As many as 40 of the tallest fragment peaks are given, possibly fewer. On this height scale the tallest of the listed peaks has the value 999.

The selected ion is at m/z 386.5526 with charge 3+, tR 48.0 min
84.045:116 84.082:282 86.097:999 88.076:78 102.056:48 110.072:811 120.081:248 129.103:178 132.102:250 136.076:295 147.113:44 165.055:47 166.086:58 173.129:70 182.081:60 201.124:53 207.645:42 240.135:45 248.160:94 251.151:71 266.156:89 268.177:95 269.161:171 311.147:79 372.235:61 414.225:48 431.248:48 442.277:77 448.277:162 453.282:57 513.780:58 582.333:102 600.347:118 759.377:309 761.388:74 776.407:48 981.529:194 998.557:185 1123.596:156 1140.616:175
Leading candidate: KRYQEALHL
Probability correct: 99%
Mods: none
Calculated mass: 1156.6353 Da
Precursor mass error: +0.6 ppm
Backbone bonds with an ion: 5 of 8
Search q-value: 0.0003
From protein: 26S proteasome non-ATPase regulatory subunit 11 (PSMD11, O00231)
Species: Homo sapiens
Neutral mass: 1156.636 Da
Residues whose order the peaks leave open: K1-Q4
Fragment annotation: imm. E-H2O at 84.045; imm. K-NH3 at 84.082; imm. L/I at 86.097; imm. E at 102.056; imm. H at 110.072; y1 at 132.102; imm. Y at 136.076; y2-H2O at 251.151; b2-NH3 at 268.177; y2 at 269.161; b3-NH3 at 431.248; y4 at 453.282; b8^2 at 513.780; y5 at 582.333; b6-NH3 at 759.377; b6 at 776.407

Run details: Organism(s): Homo sapiens. Sample details: material: lung tumor tissue; clinical group: non-small cell lung carcinoma; extract: MHC class I immunoprecipitation (W6/32), eluted peptides. Protease: none. The measurements were made on orbitrap.